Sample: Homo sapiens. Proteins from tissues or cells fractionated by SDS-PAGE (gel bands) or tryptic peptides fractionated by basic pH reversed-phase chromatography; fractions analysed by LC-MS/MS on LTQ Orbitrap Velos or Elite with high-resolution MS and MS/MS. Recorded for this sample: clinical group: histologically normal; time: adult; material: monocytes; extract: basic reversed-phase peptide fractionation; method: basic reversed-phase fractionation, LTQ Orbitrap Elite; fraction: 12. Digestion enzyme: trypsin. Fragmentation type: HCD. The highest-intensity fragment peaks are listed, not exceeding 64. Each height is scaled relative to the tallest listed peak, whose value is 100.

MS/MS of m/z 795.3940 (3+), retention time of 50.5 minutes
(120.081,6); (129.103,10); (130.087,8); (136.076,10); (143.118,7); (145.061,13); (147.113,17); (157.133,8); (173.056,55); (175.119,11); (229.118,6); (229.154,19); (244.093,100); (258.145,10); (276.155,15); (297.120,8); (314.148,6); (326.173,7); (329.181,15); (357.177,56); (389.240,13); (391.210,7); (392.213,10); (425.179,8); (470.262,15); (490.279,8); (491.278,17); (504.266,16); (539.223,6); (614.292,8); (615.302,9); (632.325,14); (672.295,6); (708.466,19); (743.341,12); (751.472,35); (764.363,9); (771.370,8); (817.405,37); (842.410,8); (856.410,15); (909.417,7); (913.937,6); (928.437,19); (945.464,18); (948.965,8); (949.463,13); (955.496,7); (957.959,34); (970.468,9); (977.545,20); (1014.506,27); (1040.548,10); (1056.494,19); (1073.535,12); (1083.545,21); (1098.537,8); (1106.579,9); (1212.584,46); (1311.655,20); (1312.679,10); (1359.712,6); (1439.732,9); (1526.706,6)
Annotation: b2 at 244.09 | b3 at 357.18 | b1 at 173.06 | b10 at 1212.58 | y7 at 817.41 | y16^2 at 957.96 | y17^2 at 1014.51 | b9 at 1083.55 | b11 at 1311.66 | y8-NH3 at 928.44 | y9-NH3 at 1056.49 | y8 at 945.46 | y1 at 147.11 | y4 at 504.27 | b4 at 470.26 | a3 at 329.18 | y2 at 276.16 | y5 at 632.33 | y3 at 389.24 | y16-H2O^2 13C at 949.46 | a1 at 145.06 | y2-H2O at 258.15 | y1-H2O at 129.10 | y5-NH3 at 615.30 | y1-NH3 at 130.09 | y16-H2O^2 at 948.97 | y15-NH3^2 at 913.94 | internal QQG at 314.15 | internal EV at 229.12
Sequence: (carb)-EALLAQREEEVQQGQQDLEK (prob. 99%)
Modifications: carbamylation on the N-terminus; Calculated monoisotopic mass: 2383.1615 Da; Precursor error: -0.6 ppm; Matched intensity: 64%; Backbone bonds with an ion: 14 of 19; Protein's organism: Homo sapiens; Precursor neutral mass: 2383.160 Da; Residues whose order the peaks leave open: A5-E9, G14-Q15